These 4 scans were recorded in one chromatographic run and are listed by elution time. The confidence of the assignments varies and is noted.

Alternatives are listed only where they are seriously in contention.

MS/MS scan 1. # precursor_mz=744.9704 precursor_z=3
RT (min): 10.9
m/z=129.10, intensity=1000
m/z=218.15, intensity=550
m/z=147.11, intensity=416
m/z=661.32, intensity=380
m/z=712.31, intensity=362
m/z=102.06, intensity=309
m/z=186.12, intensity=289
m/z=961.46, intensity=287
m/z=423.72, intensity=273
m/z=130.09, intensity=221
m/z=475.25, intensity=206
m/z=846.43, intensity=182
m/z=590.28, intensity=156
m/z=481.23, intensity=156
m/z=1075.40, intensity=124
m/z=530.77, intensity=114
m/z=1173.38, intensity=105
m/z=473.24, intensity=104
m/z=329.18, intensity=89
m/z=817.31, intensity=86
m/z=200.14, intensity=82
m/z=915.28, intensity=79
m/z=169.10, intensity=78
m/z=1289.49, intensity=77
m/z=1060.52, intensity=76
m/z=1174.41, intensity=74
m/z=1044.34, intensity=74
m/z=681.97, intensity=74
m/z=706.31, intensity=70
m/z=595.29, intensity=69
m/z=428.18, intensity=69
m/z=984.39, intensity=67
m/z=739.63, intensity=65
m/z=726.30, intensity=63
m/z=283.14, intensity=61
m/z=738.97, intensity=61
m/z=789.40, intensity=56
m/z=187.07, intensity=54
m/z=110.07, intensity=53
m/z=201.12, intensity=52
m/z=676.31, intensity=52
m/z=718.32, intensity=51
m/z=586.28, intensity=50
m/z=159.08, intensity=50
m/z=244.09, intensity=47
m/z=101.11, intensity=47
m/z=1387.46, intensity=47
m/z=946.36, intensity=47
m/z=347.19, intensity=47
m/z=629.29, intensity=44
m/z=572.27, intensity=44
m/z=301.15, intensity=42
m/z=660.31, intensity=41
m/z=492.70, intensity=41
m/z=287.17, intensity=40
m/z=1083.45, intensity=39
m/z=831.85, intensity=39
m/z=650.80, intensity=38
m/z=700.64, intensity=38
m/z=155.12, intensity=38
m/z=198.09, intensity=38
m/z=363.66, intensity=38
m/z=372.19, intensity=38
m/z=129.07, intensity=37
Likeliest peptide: KGTGEC[Carbamidomethyl]S[Phospho]DEEVDGKADGAEAK (confidence 98%)
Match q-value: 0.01
Protein's organism: Pteropus alecto
Identified fragments:
147.11  y1
218.15  y2
347.19  y3
475.25  y5
590.28  y6
661.32  y7
789.40  y8
846.43  y9
423.72  y9++
961.46  y10
481.23  y10++
1060.52  y11
530.77  y11++
595.29  y12++
186.12  b2
287.17  b3
473.24  b5
915.28  b8
1044.34  b9
1173.38  b10
1387.46  b12
129.10  y1-H2O
130.09  y1-NH3
200.14  y2-H2O
201.12  y2-NH3
329.18  y3-H2O
572.27  y6-H2O
586.28  y12-H2O++
650.80  y13-H2O++
831.85  y16-H3PO4++
169.10  b2-NH3
817.31  b8-H3PO4
946.36  b9-H3PO4
1075.40  b10-H3PO4
1289.49  b12-H3PO4
101.11  a1
712.31  precursor-H3PO4+++
738.97  precursor-H2O+++
129.07  int GA
159.08  int GT
187.07  int GE
244.09  int ADG
301.15  int DGK
372.19  int DGKA
102.06  immonium E

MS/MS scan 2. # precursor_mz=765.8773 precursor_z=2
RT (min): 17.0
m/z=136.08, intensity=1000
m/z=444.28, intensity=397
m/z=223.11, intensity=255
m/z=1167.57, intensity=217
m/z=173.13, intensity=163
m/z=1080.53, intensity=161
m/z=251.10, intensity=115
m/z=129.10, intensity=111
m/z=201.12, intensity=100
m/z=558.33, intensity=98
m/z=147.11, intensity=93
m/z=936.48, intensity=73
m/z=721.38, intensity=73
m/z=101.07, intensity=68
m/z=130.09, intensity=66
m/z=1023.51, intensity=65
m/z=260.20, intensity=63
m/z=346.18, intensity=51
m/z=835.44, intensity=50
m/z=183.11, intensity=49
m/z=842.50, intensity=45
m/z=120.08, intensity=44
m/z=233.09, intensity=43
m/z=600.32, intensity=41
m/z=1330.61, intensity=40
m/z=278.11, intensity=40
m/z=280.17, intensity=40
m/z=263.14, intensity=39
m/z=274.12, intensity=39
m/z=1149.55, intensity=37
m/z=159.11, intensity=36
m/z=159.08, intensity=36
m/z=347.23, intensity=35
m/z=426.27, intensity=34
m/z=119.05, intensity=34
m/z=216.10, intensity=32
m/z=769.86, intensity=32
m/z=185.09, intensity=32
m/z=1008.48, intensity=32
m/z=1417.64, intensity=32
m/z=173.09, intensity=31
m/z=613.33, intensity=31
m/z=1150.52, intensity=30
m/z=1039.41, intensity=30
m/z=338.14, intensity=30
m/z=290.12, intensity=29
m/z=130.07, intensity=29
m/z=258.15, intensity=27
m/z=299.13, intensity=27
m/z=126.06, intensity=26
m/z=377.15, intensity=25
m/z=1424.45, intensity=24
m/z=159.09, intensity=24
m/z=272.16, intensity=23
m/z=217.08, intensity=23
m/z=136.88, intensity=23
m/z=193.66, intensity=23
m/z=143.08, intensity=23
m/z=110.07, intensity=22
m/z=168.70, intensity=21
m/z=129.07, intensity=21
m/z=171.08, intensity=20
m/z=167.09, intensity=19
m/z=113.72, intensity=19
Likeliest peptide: ISYSGSTNYNPSLK (confidence 99%)
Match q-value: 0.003
Peptide ends: one end was not made by the enzyme
Identified fragments:
147.11  y1
260.20  y2
347.23  y3
444.28  y4
558.33  y5
721.38  y6
835.44  y7
936.48  y8
1023.51  y9
1080.53  y10
1167.57  y11
1330.61  y12
1417.64  y13
201.12  b2
129.10  y1-H2O
130.09  y1-NH3
426.27  y4-H2O
1149.55  y11-H2O
1150.52  y11-NH3
183.11  b2-H2O
346.18  b3-H2O
173.13  a2
185.09  int PS
216.10  int TN
223.11  int SY-CO
233.09  int SY-H2O
251.10  int SY
278.11  int NY
299.13  int NPS
338.14  int SYS
136.08  immonium Y

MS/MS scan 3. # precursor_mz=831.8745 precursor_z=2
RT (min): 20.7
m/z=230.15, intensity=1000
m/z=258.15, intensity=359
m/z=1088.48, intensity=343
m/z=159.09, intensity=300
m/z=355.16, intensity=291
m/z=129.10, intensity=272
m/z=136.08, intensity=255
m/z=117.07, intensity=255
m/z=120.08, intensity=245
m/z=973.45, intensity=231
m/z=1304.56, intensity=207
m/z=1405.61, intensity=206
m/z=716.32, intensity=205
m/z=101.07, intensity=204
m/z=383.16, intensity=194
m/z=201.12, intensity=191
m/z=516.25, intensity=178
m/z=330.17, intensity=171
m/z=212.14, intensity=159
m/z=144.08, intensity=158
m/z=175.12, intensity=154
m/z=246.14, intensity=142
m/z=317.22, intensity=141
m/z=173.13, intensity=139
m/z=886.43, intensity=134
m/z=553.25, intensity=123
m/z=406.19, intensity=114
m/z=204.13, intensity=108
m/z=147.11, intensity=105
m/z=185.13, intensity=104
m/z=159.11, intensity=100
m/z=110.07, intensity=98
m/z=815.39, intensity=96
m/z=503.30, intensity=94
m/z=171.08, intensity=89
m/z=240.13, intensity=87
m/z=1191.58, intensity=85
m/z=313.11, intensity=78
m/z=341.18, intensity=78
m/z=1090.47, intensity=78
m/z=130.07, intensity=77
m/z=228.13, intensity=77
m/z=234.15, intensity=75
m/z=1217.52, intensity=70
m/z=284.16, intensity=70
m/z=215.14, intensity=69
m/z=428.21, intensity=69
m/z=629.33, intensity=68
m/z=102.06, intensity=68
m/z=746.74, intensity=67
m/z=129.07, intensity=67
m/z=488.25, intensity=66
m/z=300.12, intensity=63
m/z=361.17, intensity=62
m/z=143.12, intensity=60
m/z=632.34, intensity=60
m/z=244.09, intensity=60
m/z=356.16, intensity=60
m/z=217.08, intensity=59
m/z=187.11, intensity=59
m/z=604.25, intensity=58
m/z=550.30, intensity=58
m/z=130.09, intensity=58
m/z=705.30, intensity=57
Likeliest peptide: [Carbamidomethyl]-SLTSEDSAVYFC[Carbamidomethyl]AR (confidence 65%)
Identified fragments:
175.12  y1
406.19  y3
553.25  y4
716.32  y5
815.39  y6
886.43  y7
973.45  y8
1088.48  y9
1217.52  y10
1304.56  y11
1405.61  y12
258.15  b2
240.13  b2-H2O
341.18  b3-H2O
428.21  b4-H2O
117.07  a1
230.15  a2
215.14  int LT
217.08  int SE
102.06  immonium E
120.08  immonium F
136.08  immonium Y

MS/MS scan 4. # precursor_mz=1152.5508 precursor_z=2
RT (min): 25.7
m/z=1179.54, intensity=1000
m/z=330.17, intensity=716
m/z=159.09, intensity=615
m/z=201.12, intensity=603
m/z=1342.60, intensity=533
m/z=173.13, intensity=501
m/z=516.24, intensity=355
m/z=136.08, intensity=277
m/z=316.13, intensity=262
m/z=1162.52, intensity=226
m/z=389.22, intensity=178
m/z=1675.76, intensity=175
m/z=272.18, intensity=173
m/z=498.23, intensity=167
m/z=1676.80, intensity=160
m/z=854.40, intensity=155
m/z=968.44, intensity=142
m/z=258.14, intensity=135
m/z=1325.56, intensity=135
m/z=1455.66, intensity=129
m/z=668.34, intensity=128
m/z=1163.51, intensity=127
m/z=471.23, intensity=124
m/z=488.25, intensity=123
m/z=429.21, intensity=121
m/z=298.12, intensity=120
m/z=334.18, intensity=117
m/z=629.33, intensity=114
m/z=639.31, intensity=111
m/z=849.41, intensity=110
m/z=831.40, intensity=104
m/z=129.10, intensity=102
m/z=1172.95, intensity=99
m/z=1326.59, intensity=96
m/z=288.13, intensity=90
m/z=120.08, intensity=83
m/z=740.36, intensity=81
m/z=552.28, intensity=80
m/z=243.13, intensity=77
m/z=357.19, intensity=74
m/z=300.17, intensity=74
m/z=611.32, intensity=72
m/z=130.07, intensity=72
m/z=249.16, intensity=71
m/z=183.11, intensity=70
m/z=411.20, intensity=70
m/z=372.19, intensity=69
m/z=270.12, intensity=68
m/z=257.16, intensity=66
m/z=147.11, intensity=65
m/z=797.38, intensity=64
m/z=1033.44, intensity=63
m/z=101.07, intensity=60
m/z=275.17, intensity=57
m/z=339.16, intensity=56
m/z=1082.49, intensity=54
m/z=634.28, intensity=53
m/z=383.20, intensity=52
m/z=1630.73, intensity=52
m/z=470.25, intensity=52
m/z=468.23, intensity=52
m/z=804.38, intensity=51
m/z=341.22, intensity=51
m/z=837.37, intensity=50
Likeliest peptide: SLEWIGYIYPNNGGTSYNQK (confidence 75%)
Identified fragments:
147.11  y1
275.17  y2
389.22  y3
552.28  y4
639.31  y5
740.36  y6
797.38  y7
854.40  y8
968.44  y9
1082.49  y10
1179.54  y11
1342.60  y12
1675.76  y15
201.12  b2
330.17  b3
516.24  b4
629.33  b5
849.41  b7
129.10  y1-H2O
257.16  y2-H2O
258.14  y2-NH3
372.19  y3-NH3
837.37  y8-NH3
1162.52  y11-NH3
183.11  b2-H2O
498.23  b4-H2O
611.32  b5-H2O
668.34  b6-H2O
831.40  b7-H2O
173.13  a2
488.25  a4
243.13  int LE
272.18  int WI-CO
288.13  int EW-CO
298.12  int EW-H2O
300.17  int WI
316.13  int EW
334.18  int IGY
357.19  int WIG
411.20  int LEW-H2O
429.21  int LEW
101.07  immonium Q
136.08  immonium Y
159.09  immonium W

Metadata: Proteins were cut into peptides with trypsin. Run on Q Exactive HF, fragmented with HCD.